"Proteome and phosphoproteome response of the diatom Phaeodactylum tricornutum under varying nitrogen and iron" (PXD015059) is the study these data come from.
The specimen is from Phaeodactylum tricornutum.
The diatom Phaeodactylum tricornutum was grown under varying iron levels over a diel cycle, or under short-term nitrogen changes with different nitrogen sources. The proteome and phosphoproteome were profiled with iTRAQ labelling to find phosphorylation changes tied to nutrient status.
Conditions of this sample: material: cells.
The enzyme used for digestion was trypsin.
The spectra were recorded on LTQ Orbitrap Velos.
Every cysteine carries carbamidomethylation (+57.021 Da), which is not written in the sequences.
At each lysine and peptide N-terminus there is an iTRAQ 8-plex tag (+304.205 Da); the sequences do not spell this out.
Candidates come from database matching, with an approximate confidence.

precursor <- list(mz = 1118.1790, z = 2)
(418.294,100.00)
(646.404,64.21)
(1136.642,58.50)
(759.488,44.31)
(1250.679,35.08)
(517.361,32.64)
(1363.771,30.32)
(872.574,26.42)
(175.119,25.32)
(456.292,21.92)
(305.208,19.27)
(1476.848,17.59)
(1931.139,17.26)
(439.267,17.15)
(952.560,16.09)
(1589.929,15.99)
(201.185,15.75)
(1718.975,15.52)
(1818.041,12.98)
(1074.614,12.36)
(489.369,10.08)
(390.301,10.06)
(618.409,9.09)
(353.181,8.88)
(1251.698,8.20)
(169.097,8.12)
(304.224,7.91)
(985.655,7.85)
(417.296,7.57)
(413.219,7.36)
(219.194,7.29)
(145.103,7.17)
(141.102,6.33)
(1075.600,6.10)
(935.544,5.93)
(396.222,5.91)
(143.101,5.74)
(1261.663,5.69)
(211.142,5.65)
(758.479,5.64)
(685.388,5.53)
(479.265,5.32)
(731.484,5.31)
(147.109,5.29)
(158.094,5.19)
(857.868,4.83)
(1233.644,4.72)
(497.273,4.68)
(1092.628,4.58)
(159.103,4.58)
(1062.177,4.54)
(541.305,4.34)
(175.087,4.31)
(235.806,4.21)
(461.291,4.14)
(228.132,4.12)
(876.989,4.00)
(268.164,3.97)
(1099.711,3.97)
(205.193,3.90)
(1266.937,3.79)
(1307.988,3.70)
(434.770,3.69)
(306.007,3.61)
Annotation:
mz,ion
175.12,y1 +R
456.29,y4 +PAL
685.39,y6 +QT
952.56,y9 +PAV
1136.64,y11 +PS
1250.68,y12 +N
1363.77,y13 +L
1476.85,y14 +L
1589.93,y15 +L
1718.98,y16 +E
1818.04,y17 +V
418.29,b1 +L
517.36,b2 +V
646.40,b3 +E
759.49,b4 +L
872.57,b5 +L
985.66,b6 +L
1099.71,b7 +N
158.09,y1-NH3
439.27,y4-NH3
1233.64,y12-NH3
390.30,a1
489.37,a2
618.41,a3
141.10,int(PA-CO)
169.10,int(PA)
228.13,int(LN)
268.16,int(PAV)
353.18,int(PSPA)
396.22,int(PAVQ)
497.27,int(PAVQT)
Likeliest peptide: LVELLLNPSPAVQTPALR, probability 0.99
Calculated mass: 2234.3305 Da; Mass error: +5.8 ppm; Matched intensity: 74%; Backbone bonds with an ion: 11 of 17; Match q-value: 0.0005; From protein: Importin subunit alpha (PHATRDRAFT_29174, B7G5I4); Protein positions: 303-320; Species: Phaeodactylum tricornutum; Residues the ladder does not order: P8-S9, P10-V12, Q13-T14, P15-L17